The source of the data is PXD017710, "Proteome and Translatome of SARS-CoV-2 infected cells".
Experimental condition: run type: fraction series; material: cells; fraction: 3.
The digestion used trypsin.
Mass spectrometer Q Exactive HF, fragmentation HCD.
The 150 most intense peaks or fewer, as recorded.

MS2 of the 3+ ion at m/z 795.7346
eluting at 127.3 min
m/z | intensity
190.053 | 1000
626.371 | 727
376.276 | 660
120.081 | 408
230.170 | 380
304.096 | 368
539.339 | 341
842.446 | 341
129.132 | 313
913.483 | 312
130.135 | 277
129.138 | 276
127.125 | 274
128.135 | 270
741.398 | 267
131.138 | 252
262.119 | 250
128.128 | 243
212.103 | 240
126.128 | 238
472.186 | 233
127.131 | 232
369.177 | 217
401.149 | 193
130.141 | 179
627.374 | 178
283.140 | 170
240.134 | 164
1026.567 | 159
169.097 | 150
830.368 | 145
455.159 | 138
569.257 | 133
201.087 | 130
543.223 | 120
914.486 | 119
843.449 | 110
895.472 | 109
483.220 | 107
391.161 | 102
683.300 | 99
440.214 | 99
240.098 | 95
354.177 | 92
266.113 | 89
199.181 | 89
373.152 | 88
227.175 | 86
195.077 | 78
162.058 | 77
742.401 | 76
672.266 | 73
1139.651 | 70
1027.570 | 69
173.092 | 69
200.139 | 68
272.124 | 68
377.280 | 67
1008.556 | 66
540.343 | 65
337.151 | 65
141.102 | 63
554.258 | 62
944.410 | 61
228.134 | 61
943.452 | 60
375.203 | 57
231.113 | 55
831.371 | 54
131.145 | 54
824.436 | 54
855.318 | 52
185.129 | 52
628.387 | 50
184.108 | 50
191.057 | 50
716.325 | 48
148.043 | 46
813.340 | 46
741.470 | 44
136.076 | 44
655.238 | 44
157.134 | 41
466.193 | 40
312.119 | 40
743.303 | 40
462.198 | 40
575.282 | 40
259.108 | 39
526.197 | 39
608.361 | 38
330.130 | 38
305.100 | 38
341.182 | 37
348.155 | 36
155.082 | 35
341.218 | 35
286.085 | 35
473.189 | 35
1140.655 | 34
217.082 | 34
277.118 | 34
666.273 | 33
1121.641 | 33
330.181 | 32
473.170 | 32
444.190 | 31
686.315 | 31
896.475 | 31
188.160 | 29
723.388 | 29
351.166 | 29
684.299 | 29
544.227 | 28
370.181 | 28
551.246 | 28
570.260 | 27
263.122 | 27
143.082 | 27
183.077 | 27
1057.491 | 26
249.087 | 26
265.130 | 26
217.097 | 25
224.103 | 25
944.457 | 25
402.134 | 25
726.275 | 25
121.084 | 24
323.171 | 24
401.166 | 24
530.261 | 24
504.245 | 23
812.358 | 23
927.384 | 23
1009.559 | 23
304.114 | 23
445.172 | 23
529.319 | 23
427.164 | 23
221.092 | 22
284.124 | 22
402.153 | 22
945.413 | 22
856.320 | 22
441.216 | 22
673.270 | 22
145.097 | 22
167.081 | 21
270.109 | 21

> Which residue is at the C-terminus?
K, lysine.

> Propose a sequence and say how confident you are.
1) [Acetyl]-M[Oxidation]NPAAEAEFNILLATDSYK[TMT6plex] - 0.99

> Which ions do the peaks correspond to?
376.276 y1, 539.339 y2, 626.371 y3, 741.398 y4, 842.446 y5, 913.483 y6, 1026.567 y7, 1139.651 y8, 190.053 b1, 304.096 b2, 401.149 b3, 472.186 b4, 543.223 b5, 672.266 b6, 743.303 b7, 608.361 y3-18, 723.388 y4-18, 824.436 y5-18, 895.472 y6-18, 1008.556 y7-18, 1121.641 y8-18, 240.098 b2-64, 286.085 b2-18, 337.151 b3-64, 455.159 b4-17, 526.197 b5-17, 655.238 b6-17, 726.275 b7-17, 855.318 b8-17, 162.058 a1, 373.152 a3, 444.190 a4, 141.102 int(PA-28), 143.082 int(AA), 145.097 int(AT-28), 155.082 int(AT-18), 157.134 int(LA-28), 169.097 int(PA), 173.092 int(AT), 183.077 int(AE-18), 184.108 int(NP-28), 185.129 int(LA), 199.181 int(IL-28), 200.139 int(NI-28), 201.087 int(AE), 212.103 int(NP), 217.082 int(TD), 227.175 int(IL), 228.134 int(NI), 240.134 int(PAA), 259.108 int(EF-18), 262.119 int(FN), 272.124 int(AAE), 277.118 int(EF), 283.140 int(NPA), 304.114 int(TDS), 312.119 int(EAE-18), 330.130 int(EAE), 341.218 int(NIL), 348.155 int(AEF), 354.177 int(NPAA), 369.177 int(PAAE), 375.203 int(FNI), 391.161 int(EFN), 401.166 int(AEAE), 440.214 int(PAAEA), 462.198 int(AEFN), 504.245 int(EFNI), 569.257 int(PAAEAE), 120.081 immonium F, 136.076 immonium Y, 230.170 intact tag, 126.128 reporter, 127.125 reporter, 127.131 reporter, 128.128 reporter, 128.135 reporter, 129.132 reporter, 129.138 reporter, 130.135 reporter, 130.141 reporter, 131.138 reporter, 131.145 reporter, 121.084 immonium F 13C, 191.057 b1 13C, 263.122 int(FN) 13C, 305.100 b2 13C, 370.181 int(PAAE) 13C, 377.280 y1 13C, 402.153 b3 13C, 441.216 int(PAAEA) 13C, 473.189 b4 13C, 540.343 y2 13C, 544.227 b5 13C, 570.260 int(PAAEAE) 13C, 627.374 y3 13C, 673.270 b6 13C, 742.401 y4 13C, 843.449 y5 13C, 856.320 b8-17 13C, 896.475 y6-18 13C, 914.486 y6 13C, 1009.559 y7-18 13C, 1027.570 y7 13C, 1140.655 y8 13C